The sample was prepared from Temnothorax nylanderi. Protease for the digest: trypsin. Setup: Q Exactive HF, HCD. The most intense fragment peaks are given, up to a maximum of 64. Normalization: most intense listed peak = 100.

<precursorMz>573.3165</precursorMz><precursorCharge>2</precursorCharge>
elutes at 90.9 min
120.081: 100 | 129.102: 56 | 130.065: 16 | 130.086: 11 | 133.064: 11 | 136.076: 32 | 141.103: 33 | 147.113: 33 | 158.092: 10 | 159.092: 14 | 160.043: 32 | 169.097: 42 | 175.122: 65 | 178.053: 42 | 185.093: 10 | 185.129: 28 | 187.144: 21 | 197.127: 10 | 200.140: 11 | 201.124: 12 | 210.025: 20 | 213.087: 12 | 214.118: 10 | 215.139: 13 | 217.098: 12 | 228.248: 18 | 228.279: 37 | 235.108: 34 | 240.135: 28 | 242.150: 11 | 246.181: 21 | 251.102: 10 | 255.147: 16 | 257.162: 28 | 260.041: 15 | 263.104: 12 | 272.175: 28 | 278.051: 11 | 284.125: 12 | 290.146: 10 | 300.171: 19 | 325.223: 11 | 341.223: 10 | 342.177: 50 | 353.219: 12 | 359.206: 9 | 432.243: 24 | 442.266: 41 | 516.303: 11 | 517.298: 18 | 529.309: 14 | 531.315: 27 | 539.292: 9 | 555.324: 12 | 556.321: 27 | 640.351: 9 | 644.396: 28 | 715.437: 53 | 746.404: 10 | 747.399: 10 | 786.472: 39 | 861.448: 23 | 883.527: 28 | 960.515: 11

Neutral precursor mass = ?
1144.618 Da, calculated as (m/z − 1.00728) × 2.

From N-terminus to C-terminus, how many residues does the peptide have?
A total of 11 residues.

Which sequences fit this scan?
FDPAAIVGEVK
Probability: 99%

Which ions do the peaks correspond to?
120.08 is imm F | 129.10 is y1-H2O | 130.09 is y1-NH3 | 147.11 is y1 | 235.11 is a2 | 240.14 is int. PAA | 246.18 is y2 | 263.10 is b2 | 284.13 is int. DPA | 353.22 is int. PAAI | 432.24 is y4 | 442.27 is y9 2+ | 531.32 is y5 | 644.40 is y6 | 715.44 is y7 | 786.47 is y8 | 883.53 is y9

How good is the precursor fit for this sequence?
The calculated m/z equals 573.3137; accordingly, the error equals +4.9 ppm.

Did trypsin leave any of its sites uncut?
Zero missed sites.

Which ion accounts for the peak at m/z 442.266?
Ion: y9 2+. m/z: 442.266. Corresponds to the last 9 residues (PAAIVGEVK), charge 2+.